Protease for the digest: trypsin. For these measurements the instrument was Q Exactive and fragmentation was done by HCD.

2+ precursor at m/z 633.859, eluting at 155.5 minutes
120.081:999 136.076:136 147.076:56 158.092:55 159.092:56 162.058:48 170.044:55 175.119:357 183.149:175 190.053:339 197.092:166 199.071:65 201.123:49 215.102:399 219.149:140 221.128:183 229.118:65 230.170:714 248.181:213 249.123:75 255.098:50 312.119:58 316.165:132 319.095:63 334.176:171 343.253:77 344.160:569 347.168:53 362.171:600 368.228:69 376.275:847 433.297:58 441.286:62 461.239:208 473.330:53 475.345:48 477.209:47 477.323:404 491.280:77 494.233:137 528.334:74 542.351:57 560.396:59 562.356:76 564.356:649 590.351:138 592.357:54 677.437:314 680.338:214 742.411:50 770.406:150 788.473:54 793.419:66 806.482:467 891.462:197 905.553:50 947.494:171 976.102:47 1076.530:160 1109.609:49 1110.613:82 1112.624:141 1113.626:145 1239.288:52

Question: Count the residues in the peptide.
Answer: The peptide has 9 residues.

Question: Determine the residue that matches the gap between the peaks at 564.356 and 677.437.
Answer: A difference of 113.081 is observed; it matches leucine or isoleucine (L/I), residue mass 113.084.

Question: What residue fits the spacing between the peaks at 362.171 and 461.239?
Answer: The gap is 99.068, which matches valine (V), residue mass 99.068.

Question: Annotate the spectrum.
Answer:
  376.275 y1 +K(tmt)
  477.323 y2 +T
  564.356 y3 +S
  677.437 y4 +L
  806.482 y5 +E
  905.553 y6 +V
  215.102 b2 +(ac)-AT
  362.171 b3 +F
  461.239 b4 +V
  788.473 y5-H2O
  197.092 b2-H2O
  344.160 b3-H2O
  334.176 a3
  201.123 int(LS)
  221.128 int(TF-CO)
  229.118 int(VE)
  249.123 int(TF)
  120.081 immonium F
  230.170 cleaved tag

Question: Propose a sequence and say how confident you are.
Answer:
#1 (ac)-ATFVELSTK(tmt) [0.99]

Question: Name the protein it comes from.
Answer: Aldo-keto reductase family 1 member B10 (AKR1B10, O60218), residues 2 to 10; the same sequence is also encoded elsewhere (other genes: 1).

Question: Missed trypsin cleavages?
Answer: None were missed.

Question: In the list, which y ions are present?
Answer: y1, y2, y3, y4, y5 and y6.

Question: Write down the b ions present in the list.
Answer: b2, b3 and b4.